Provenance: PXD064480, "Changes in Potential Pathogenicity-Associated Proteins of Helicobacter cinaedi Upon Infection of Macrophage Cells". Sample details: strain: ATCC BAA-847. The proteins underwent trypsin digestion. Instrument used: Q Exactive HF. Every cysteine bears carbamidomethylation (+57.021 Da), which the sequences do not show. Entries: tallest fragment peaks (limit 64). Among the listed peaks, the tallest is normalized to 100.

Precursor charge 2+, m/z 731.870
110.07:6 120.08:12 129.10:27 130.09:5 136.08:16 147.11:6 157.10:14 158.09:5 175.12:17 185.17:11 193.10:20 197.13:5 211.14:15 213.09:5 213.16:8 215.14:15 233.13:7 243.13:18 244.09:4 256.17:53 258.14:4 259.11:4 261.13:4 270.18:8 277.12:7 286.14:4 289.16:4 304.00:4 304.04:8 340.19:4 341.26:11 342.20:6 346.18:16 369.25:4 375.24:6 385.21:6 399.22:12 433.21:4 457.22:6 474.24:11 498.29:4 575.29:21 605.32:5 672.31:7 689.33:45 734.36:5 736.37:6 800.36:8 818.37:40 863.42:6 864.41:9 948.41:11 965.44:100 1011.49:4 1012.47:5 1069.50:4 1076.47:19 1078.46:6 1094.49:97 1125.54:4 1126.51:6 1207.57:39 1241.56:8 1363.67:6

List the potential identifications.
1) VGVIEFENTQGNR 99%

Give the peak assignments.
965.44,y8
1094.49,y9
256.17,b3
689.33,y6
818.37,y7
1207.57,y10
129.10,a2
575.29,y5
1076.47,y9-H2O
243.13,int(IE)
175.12,y1
346.18,y3
215.14,int(IE-CO)
157.10,b2
399.22,int(GVIE)
120.08,F immonium
341.26,a4
948.41,y8-NH3
185.17,int(VI-CO)
474.24,y4
270.18,int(GVI)
213.16,int(VI)
672.31,y6-NH3
277.12,int(EF)
1363.67,y12
457.22,y4-NH3
342.20,int(VIE)
158.09,y1-NH3
369.25,b4
259.11,int(EF-H2O)
289.16,y2
244.09,int(EN)
498.29,b5

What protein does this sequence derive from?
ATP synthase epsilon chain (atpC, A0AAI8QHB2), residues 47 to 59.

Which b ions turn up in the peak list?
b2, b3, b4 and b5.